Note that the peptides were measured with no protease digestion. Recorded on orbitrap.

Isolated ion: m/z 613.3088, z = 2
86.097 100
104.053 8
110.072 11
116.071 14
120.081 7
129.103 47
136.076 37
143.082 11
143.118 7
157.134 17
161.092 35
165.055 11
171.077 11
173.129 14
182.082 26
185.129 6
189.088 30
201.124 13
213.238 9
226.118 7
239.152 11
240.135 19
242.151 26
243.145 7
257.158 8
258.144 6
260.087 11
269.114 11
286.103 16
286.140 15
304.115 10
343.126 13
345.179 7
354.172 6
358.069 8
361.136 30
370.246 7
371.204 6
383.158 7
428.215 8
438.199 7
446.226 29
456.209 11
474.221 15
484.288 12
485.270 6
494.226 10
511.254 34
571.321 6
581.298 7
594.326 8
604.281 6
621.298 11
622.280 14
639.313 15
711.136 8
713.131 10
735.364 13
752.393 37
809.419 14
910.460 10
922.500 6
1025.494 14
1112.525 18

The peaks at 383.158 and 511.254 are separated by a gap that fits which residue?
The gap is 128.096, which matches lysine (K), residue mass 128.095.

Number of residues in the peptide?
11 residues.

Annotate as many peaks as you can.
mz,ion
182.082,y1
269.114,y2
383.158,y3
511.254,y4
639.313,y5
752.393,y6
922.500,y8
189.088,b2
304.115,b3
361.136,b4
474.221,b5
494.226,y4-NH3
621.298,y5-H2O
622.280,y5-NH3
735.364,y6-NH3
171.077,b2-H2O
286.103,b3-H2O
343.126,b4-H2O
456.209,b5-H2O
161.092,a2
446.226,a5
242.151,int(IQ)
243.145,int(KN)
260.087,int(SDG)
286.140,int(DGI)
370.246,int(IQK)
371.204,int(QKN)
484.288,int(IQKN)
86.097,imm(L/I)
136.076,imm(Y)

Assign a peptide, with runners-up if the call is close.
TSDGIIQKNSY (99%)

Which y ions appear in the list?
y1, y2, y3, y4, y5, y6 and y8.

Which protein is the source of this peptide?
Cyclic AMP-dependent transcription factor ATF-6 alpha (ATF6, P18850), residues 429 to 439.